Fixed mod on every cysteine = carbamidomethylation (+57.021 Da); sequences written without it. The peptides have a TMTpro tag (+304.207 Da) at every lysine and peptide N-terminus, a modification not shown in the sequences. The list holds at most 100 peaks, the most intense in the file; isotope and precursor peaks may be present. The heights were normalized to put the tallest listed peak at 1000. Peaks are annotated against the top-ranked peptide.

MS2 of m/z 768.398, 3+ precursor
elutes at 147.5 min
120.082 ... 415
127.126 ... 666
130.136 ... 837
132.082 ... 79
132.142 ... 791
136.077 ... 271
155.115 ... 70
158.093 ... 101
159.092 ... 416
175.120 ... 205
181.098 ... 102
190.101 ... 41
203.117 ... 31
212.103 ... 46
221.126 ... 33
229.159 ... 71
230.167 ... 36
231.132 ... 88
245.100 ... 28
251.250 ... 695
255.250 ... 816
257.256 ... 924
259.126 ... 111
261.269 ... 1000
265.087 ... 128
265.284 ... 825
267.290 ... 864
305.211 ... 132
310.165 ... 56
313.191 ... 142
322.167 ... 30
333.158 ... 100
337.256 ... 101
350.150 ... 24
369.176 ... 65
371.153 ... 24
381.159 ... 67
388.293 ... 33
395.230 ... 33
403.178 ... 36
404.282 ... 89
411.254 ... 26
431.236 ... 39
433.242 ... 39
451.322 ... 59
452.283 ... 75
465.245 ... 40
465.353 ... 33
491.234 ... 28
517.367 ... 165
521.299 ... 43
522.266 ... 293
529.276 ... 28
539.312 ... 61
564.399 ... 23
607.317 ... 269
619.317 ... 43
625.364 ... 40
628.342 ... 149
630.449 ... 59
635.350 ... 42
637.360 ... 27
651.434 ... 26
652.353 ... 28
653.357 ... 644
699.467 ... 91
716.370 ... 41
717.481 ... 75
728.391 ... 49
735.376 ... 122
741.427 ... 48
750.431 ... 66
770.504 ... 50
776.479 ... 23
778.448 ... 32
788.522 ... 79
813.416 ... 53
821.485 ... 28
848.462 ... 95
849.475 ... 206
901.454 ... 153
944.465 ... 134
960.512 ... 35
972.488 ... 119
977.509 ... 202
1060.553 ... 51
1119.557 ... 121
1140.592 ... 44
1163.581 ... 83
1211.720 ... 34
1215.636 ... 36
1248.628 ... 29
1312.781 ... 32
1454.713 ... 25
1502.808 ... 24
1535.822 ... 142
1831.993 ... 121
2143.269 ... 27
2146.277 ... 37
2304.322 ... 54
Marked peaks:
reporter ion: 130.136
reporter ion: 132.142
reporter ion: 127.126
b3: 653.357
Imm-W: 159.092
Imm-F: 120.082
Imm-Y: 136.077
y5: 607.317
b5: 849.475
y1: 175.120
y8: 977.509
intact tag: 305.211
y6: 735.376
y1-17: 158.093
y7: 848.462
y9: 1163.581
b1: 452.283
b2: 539.312
b7: 1140.592
b2-18: 521.299
b3-18: 635.350
a3: 625.364
b6-17: 960.512
y3-18^2: 203.117
a5: 821.485
y11: 1454.713
Putative peptide: FSNPVQYWEIQPSTFR 0.99
PTMs: only the fixed ones
Elemental formula: C102[13C]7H156N24[15N]2O29
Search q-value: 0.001
Neutral mass: 2302.172 Da
Peptide ends: one end was not made by the enzyme
Residues whose order the peaks leave open: P4-V5, Q6-Y7, P12-F15

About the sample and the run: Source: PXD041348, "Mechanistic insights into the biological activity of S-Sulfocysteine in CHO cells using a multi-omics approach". Biological source: Cricetulus griseus. Recorded for this sample: run type: fraction series; strain: CHO-K1 GS; material: cells; extract: tryptic peptides, high pH reversed-phase fraction; fraction: fraction 4. Peptides were generated by digestion with trypsin. These spectra were measured on timsTOF Pro.